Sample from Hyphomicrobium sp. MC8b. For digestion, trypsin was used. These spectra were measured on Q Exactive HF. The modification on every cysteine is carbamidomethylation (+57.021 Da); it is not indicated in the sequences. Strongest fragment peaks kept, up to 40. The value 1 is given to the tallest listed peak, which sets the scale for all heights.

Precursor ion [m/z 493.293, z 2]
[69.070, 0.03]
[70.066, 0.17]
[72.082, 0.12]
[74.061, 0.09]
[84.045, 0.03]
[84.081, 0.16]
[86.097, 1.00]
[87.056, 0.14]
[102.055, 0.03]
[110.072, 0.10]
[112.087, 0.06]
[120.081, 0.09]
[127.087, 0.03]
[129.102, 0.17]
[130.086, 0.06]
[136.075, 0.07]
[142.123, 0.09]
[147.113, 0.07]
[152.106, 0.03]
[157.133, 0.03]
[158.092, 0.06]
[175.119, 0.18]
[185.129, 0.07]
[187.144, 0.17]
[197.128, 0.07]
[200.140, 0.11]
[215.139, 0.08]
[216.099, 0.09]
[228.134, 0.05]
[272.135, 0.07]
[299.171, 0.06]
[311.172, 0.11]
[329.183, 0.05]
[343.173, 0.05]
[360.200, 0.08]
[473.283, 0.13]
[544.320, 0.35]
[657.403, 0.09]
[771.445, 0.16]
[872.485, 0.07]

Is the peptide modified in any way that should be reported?
No, none.

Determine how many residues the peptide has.
9 residues long.

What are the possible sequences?
ITNIALANR (very strong, 99%)

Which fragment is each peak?
175.119 → y1
360.200 → y3
473.283 → y4
544.320 → y5
657.403 → y6
771.445 → y7
872.485 → y8
215.139 → b2
329.183 → b3
158.092 → y1-NH3
272.135 → y2-NH3
343.173 → y3-NH3
197.128 → b2-H2O
311.172 → b3-H2O
187.144 → a2
157.133 → int IA-CO
185.129 → int IA
200.140 → int NI-CO
216.099 → int TN
228.134 → int NI
299.171 → int NIA
74.061 → immonium T
86.097 → immonium L/I
87.056 → immonium N
112.087 → immonium R-NH3

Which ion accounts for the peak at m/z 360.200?
m/z 360.200: y3, the last 3 residues (ANR), charge 1+.

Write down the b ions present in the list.
b2 and b3.

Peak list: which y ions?
y1, y3, y4, y5, y6, y7 and y8.